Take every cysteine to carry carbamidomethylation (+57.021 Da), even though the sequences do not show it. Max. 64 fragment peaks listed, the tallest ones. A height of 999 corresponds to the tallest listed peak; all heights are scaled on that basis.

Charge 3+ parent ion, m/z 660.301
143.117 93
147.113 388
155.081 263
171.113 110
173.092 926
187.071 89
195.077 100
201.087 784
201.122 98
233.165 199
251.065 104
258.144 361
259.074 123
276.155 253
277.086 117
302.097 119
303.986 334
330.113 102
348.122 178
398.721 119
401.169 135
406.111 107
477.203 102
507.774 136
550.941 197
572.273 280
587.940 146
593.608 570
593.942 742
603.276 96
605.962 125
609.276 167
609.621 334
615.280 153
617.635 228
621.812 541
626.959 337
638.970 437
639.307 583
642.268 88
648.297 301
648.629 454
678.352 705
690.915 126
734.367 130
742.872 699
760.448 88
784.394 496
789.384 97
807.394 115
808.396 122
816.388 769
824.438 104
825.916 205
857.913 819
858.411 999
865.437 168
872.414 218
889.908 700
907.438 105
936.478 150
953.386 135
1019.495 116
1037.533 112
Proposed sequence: AEM(+15.99)M(+15.99)ELNDRFASYIEK, fairly confident
Backbone bonds with an ion: 7 of 15 | Precursor neutral mass: 1977.881 Da
Annotation:
147.11  y1
173.09  a2
201.09  b2
258.14  y2-H2O
276.16  y2
330.11  b3-H2O
348.12  b3
593.61  y14+++
593.94  y14+++ M+1
621.81  y10++
638.97  parent-CH4SO+++
639.31  parent-CH4SO+++ M+1
678.35  y11++
742.87  y12++
784.39  y13-CH4SO++
816.39  y13++
857.91  y14-CH4SO++
858.41  y14-CH4SO++ M+1
889.91  y14++

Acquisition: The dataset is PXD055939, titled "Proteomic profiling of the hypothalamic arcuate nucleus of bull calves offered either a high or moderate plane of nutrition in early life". The biological source of the sample is Bos taurus. Conditions of this sample: material: hypothalamic arcuate nucleus. The protein sample was treated with trypsin for digestion. Which instrument and fragmentation? Q Exactive HF and HCD.